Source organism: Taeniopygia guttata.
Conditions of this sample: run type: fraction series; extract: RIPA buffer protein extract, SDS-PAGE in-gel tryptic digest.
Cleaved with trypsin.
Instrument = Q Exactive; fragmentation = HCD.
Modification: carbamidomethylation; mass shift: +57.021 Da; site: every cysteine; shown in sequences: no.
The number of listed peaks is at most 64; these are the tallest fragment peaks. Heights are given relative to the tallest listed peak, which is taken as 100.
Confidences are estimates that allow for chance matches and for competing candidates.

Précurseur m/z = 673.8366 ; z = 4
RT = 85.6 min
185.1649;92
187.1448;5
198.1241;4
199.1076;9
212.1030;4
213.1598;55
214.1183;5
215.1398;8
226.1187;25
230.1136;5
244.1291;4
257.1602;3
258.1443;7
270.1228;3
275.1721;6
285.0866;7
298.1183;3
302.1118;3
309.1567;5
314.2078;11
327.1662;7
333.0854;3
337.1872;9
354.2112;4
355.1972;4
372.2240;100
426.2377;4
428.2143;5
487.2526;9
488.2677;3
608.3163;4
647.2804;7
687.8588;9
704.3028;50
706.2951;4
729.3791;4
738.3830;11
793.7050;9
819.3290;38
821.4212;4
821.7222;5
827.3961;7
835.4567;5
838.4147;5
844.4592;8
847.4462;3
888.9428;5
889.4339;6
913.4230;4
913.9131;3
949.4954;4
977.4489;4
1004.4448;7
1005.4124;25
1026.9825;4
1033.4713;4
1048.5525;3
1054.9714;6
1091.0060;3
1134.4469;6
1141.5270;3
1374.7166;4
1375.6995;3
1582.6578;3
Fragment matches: 275.1721 -> y2 +QK | 372.2240 -> y3 +P | 487.2526 -> y4 +D | 244.1291 -> y4^2+ | 647.2804 -> y5 +C | 704.3028 -> y6 +G | 819.3290 -> y7 +D | 1005.4124 -> y8 +W | 1134.4469 -> y9 +E | 913.4230 -> y15^2+ | 977.4489 -> y16^2+ +Q | 1026.9825 -> y17^2+ +V | 1091.0060 -> y18^2+ +Q | 1141.5270 -> y19^2+ +T | 793.7050 -> y20^3+ +P | 827.3961 -> y21^3+ +T | 213.1598 -> b2 +VL | 314.2078 -> b3 +T | 844.4592 -> b15^2+ | 257.1602 -> y2-18 | 258.1443 -> y2-17 | 354.2112 -> y3-18 | 355.1972 -> y3-17 | 835.4567 -> b15-18^2+ | 185.1649 -> a2 | 187.1448 -> int. LT-28 | 198.1241 -> int. PQ-28 | 199.1076 -> int. TP | 212.1030 -> int. TQ-18 | 215.1398 -> int. LT | 226.1187 -> int. PQ | 230.1136 -> int. TQ | 302.1118 -> int. WD | 309.1567 -> int. PTQ-18 | 327.1662 -> int. PTQ | 333.0854 -> int. DGC | 426.2377 -> int. PTQV | 428.2143 -> int. TPTQ
Candidate: VLTPTQVQHRPTSIEWDGCDPQK (0.99)
Chemical formula: C116H182N34O38S | Theoretical neutral mass: 2691.3075 Da | Matched intensity: 81% | Cleavages seen: 15 of 22 | Neutral mass: 2691.317 Da